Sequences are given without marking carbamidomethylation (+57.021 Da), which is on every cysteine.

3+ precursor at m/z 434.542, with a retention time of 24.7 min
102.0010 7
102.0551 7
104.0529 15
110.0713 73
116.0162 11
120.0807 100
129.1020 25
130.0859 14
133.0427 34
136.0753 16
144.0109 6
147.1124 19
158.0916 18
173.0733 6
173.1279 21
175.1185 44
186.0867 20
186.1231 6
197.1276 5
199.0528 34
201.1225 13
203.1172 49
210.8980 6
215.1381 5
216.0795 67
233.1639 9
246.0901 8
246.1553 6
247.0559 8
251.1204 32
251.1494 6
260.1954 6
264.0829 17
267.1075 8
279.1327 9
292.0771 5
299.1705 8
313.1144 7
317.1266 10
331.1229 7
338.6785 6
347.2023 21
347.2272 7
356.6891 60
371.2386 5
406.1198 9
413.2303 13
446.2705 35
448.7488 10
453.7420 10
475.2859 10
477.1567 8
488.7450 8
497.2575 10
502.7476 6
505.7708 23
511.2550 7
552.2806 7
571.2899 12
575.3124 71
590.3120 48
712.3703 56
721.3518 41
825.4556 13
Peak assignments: y1 (175.1185); y2 (246.1553); y3 (347.2023); y4 (446.2705); y5 (575.3124); y6 (712.3703); y6^2+ (356.6891); y7 (825.4556); y7^2+ (413.2303); y8^2+ (448.7488); y9^2+ (505.7708); y10^2+ (571.2899); b2 (292.0771); b3 (406.1198); b4 (477.1567); y1-17 (158.0916); y9-17^2+ (497.2575); a1 (133.0427); a2 (264.0829); VT-28 internal (173.1279); NA internal (186.0867); VT internal (201.1225); MN internal (246.0901); LH internal (251.1494); HE internal (267.1075); NAL internal (299.1705); MNA internal (317.1266); immonium E (102.0551); immonium M (104.0529); immonium H (110.0713)
Possible peptides:
#1 CMNALHEVTAR [0.99]
Theoretical neutral mass: 1300.6016 Da; Backbone bonds with an ion: 10 of 10; Source protein: glutamine--fructose-6-phosphate transaminase (isomerizing) (LOC116298194, A0A6P8IAX9); Location: 606-616; Stretches of unproven order: none

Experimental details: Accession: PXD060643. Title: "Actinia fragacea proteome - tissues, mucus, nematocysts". Sample origin: Actinia fragacea. SDT lysis with sonication (tissues homogenised), FASP with trypsin digestion, C18 desalting; nano-LC-MS/MS on PepMap C18 column, Q Exactive HF, positive mode, data-dependent top-15 acquisition. The sample: material: nematocysts; extract: SDT buffer protein extract, trypsin digest. Protease: trypsin. Acquisition instrument: Q Exactive HF.